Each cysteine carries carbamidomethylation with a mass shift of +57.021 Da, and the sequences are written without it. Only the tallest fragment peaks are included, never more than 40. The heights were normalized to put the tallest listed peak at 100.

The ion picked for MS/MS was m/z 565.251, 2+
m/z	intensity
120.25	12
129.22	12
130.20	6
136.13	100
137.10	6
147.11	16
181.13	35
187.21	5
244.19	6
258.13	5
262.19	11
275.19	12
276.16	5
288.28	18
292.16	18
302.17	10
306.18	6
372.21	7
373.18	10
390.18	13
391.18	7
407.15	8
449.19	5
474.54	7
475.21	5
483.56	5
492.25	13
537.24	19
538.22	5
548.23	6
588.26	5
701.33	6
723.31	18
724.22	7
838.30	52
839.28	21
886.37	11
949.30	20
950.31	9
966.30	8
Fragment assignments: 147.11 = y1 | 262.19 = y2 | 390.18 = y3 | 537.24 = y4 | 723.31 = y5 | 838.30 = y6 | 292.16 = b2 | 407.15 = b3 | 244.19 = y2-H2O | 372.21 = y3-H2O | 373.18 = y3-NH3 | 949.30 = y7-NH3 | 275.19 = b2-NH3 | 966.30 = b7-NH3 or y7 | 120.25 = imm(F) | 538.22 = y4 isotope | 724.22 = y5 isotope | 839.28 = y6 isotope | 950.31 = y7-NH3 isotope
Putative IDs:
#1 YQDWFQDK | high
Elemental formula: C53H68N12O16; Explained intensity: 50%; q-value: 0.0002; Order not fixed by the main ion series: Y1-Q2

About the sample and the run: Species in the dataset: Drosophila melanogaster and Homo sapiens. The proteins had been digested by trypsin. The measurements were made on Orbitrap Fusion. MS2 resolution: low (0.5 m/z tolerance).